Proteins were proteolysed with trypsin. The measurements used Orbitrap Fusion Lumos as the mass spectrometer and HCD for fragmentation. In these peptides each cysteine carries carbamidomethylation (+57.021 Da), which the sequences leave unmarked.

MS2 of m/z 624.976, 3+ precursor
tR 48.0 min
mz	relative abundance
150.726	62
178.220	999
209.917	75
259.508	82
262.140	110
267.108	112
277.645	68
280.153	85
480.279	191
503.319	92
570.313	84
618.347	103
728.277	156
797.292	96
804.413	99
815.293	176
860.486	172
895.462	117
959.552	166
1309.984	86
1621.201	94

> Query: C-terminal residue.
The residue is lysine (K).

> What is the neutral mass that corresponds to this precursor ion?
Mass (neutral) 1871.906 Da, computed as (m/z − 1.00728) × 3.

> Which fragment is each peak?
262.14 y2, 503.32 y4, 618.35 y5, 860.49 y6, 959.55 y7, 480.28 y7^2, 267.11 b2, 815.29 b7, 797.29 b7-H2O

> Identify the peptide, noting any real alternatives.
HESQMDSVVK[GG]DLKDK (very high, 99%)

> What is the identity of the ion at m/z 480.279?
Identity of m/z 480.279: y7^2 - the last 7 residues (VKDLKDK), charge 2+.